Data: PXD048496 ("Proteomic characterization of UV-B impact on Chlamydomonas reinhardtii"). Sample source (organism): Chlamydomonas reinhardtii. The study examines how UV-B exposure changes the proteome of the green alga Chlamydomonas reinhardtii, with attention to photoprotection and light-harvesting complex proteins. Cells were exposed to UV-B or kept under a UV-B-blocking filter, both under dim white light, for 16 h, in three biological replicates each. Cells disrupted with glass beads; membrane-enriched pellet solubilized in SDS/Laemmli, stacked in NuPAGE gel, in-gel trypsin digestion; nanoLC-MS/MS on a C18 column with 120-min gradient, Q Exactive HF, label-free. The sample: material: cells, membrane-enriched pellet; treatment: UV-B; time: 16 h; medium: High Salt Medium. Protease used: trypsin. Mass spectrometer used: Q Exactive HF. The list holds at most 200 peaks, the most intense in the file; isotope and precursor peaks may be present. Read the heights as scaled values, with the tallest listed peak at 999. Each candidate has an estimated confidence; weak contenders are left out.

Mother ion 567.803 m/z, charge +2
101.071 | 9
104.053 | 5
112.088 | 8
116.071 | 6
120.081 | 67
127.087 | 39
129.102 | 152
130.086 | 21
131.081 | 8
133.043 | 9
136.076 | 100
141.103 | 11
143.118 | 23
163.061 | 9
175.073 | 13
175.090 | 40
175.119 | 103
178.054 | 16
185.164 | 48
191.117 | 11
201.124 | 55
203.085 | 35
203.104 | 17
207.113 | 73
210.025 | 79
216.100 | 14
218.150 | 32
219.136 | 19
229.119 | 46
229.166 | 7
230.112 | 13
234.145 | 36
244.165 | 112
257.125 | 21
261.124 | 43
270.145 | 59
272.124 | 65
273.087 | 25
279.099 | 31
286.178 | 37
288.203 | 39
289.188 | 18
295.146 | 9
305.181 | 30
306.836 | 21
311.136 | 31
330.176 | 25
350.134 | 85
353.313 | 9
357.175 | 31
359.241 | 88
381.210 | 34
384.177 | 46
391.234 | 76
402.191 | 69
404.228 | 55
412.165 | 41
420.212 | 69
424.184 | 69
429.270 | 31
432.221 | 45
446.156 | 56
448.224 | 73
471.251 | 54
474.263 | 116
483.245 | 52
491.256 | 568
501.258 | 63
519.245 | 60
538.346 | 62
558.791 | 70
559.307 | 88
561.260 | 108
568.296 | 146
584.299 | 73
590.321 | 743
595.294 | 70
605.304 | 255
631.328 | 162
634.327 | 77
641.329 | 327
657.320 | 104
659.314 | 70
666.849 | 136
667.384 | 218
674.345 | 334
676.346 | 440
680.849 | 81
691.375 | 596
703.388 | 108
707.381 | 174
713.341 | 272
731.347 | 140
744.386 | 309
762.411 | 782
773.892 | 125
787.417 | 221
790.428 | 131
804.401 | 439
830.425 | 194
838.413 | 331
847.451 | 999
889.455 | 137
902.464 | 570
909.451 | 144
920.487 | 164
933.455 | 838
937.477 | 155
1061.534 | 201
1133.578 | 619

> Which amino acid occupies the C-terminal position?
K (lysine).

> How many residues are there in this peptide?
Its length is 12 residues.

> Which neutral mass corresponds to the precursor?
The expression (m/z − 1.00728) × 2 evaluates to 1133.591 Da.

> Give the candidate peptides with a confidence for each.
1. SSLGSLGIDASK (99%)

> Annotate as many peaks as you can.
| m/z | ion |
|---|---|
| 129.102 | y1-H2O |
| 130.086 | y1-NH3 |
| 175.073 | b2 |
| 234.145 | y2 |
| 270.145 | b3-H2O |
| 305.181 | y3 |
| 402.191 | y4-H2O |
| 420.212 | y4 |
| 558.791 | parent-H2O^2 |
| 584.299 | b7-H2O |
| 590.321 | y6 |
| 703.388 | y7 |
| 790.428 | y8 |
| 830.425 | b9 |
| 847.451 | y9 |

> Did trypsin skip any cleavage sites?
Zero.